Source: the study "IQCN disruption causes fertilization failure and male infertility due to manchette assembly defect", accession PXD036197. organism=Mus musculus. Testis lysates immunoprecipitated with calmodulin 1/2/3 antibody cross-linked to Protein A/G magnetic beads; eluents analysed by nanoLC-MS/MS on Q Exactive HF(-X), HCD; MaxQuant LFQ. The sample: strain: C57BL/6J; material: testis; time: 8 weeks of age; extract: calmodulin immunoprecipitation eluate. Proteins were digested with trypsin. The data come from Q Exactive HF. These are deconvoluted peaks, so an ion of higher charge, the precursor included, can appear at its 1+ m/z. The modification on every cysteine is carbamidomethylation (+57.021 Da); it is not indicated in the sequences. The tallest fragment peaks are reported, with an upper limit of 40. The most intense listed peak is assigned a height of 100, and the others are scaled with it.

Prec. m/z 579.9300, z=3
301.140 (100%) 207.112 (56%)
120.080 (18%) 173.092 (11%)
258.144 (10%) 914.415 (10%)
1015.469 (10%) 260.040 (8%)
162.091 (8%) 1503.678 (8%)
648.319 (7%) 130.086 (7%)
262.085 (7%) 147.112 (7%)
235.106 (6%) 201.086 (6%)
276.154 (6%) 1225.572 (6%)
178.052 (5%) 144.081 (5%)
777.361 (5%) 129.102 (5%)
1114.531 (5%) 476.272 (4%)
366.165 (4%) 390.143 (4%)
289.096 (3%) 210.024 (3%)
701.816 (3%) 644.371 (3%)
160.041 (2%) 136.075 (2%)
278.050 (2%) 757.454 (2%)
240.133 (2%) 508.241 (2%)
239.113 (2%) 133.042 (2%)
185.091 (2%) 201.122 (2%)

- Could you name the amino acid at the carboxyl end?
  The residue is lysine (K).

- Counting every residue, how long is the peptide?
  15 residues.

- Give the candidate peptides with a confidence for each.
  SFTCQVTHEGDTVEK, high

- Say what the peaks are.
  207.11 a2 | 120.08 immonium F | 258.14 y2-H2O | 914.42 y8 | 1015.47 y9 | 1503.68 y13 | 648.32 y6 | 130.09 y1-NH3 | 262.09 TC internal | 147.11 y1 | 235.11 b2 | 276.15 y2 | 1225.57 y11-NH3 | 777.36 y7 | 129.10 y1-H2O | 1114.53 y10 | 476.27 y4 | 390.14 TCQ internal | 289.10 CQ internal | 701.82 y12++ | 508.24 y9++ | 239.11 TH internal | 133.04 immonium C(cam) | 201.12 VT internal

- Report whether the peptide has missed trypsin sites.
  Zero missed sites.

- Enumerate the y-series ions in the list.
  y1, y2, y4, y6, y7, y8, y9, y10, y12 and y13.

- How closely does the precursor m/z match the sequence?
  Theoretical m/z 579.9298; mass error +0.3 ppm.